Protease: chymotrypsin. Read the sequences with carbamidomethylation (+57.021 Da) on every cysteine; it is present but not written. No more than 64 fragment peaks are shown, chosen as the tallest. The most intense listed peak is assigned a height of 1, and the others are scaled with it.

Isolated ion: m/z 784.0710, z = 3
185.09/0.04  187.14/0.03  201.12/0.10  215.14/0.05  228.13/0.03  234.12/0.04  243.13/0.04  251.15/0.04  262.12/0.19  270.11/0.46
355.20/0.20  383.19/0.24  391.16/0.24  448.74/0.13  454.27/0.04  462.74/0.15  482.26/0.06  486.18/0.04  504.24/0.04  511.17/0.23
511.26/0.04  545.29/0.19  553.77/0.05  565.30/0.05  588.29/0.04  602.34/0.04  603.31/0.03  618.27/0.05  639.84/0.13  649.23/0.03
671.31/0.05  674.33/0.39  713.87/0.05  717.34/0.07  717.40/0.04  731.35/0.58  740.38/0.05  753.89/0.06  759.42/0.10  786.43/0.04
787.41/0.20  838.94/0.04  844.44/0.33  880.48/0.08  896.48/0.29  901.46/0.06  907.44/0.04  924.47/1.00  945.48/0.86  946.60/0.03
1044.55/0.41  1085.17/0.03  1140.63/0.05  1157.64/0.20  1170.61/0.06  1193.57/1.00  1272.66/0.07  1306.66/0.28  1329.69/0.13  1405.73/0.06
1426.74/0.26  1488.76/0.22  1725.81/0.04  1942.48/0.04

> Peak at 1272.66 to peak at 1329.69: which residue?
gap=57.03; residue=glycine (G); residue mass=57.02

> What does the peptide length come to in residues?
21 residues.

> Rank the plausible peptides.
SPAFRDIHPGDLVTIGECRPL, 99%

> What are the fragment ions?
- 545.29: y4
- 731.35: y6
- 844.44: y7
- 945.48: y8
- 1044.55: y9
- 1157.64: y10
- 1272.66: y11
- 1329.69: y12
- 1426.74: y13
- 713.87: y13^2+
- 185.09: b2
- 674.33: b6
- 787.41: b7
- 924.47: b8
- 462.74: b8^2+
- 511.26: b9^2+
- 1193.57: b11
- 1306.66: b12
- 1405.73: b13
- 753.89: b14^2+
- 838.94: b16^2+
- 907.44: b8-17
- 588.29: b11-18^2+
- 1488.76: b14-18
- 228.13: a3
- 759.42: a7
- 896.48: a8
- 187.14: internal-TI-28
- 201.12: internal-VT
- 215.14: internal-TI
- 251.15: internal-IH
- 270.11: internal-PGD
- 383.19: internal-PGDL
- 482.26: internal-PGDLV

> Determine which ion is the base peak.
The peak at m/z 924.47 belongs to b8, i.e. the first 8 residues (SPAFRDIH), charge 1+.

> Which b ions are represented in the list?
b2, b6, b7, b8, b9, b11, b12, b13, b14 and b16.